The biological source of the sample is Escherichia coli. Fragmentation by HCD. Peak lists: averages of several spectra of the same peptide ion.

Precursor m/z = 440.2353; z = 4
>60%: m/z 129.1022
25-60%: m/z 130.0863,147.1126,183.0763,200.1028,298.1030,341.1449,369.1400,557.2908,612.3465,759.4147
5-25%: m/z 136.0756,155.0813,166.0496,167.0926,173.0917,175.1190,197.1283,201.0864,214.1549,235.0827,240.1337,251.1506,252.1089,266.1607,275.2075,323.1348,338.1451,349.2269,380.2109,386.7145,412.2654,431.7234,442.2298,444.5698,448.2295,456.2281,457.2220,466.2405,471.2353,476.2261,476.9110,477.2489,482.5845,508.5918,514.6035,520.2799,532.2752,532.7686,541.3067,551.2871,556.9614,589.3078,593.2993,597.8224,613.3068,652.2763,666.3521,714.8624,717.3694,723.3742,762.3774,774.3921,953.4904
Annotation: 147.1126: y(1), 275.2075: y(2), 412.2654: y(3), 541.3067: y(4), 612.3465: y(5), 759.4147: y(6), 380.2109: y(6) 2+, 953.4904: y(8), 477.2489: y(8) 2+, 597.8224: y(10) 2+, 666.3521: y(11) 2+, 444.5698: y(11) 3+, 723.3742: y(12) 2+, 482.5845: y(12) 3+, 520.2799: y(13) 3+, 200.1028: b(2), 129.1022: y(1)-H2O, 130.0863: y(1)-NH3, 532.2752: y(9)-H2O 2+, 532.7686: y(9)-NH3 2+, 589.3078: y(10)-NH3 2+, 714.8624: y(12)-NH3 2+, 183.0763: b(2)-NH3, 338.1451: int AEH, 466.2405: int AEHK
Putative peptide: AQINHLQGHFAEHKK [99%]
PTMs: none
Chemical formula: C78H120N26O21
Matched intensity: 49%
From protein: Small ribosomal subunit protein uS15 (rpsO, P0ADZ4)
Protein positions: 34-48
Taxon: Escherichia coli